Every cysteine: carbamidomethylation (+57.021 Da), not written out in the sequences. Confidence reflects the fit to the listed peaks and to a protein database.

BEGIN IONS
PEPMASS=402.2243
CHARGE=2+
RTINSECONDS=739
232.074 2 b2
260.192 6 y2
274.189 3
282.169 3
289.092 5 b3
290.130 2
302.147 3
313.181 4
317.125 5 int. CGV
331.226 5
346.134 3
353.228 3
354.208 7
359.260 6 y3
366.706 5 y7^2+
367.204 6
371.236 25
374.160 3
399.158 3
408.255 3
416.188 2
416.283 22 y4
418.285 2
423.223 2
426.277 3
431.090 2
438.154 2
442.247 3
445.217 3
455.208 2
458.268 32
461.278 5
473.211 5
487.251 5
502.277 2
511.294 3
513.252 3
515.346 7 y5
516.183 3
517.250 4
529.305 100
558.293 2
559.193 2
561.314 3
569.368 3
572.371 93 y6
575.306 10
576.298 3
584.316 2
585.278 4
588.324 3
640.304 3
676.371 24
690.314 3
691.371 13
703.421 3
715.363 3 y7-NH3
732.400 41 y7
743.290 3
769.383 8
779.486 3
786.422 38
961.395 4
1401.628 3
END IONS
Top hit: ACGVGVLK (high)
Modified residues: only the fixed ones | Formula: C34H62N10O10S | Calculated monoisotopic mass: 802.4371 Da | Error: -3.8 ppm | Matched intensity: 33% | Bonds covered: 6 of 7 | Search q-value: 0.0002 | Protein: Large ribosomal subunit protein eL14 domain-containing protein (PDIGIT_LOCUS1400, A0A9W4XH57) | Position in protein: 77-84 | Measured neutral mass: 802.434 Da

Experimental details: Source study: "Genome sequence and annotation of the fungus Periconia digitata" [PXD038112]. The sample material stems from Periconia digitata. Sample conditions: strain: Y3 (CNCM I-4278); material: mycelium. The proteins were cleaved with trypsin. The mass spectrometer used for acquisition was timsTOF Pro.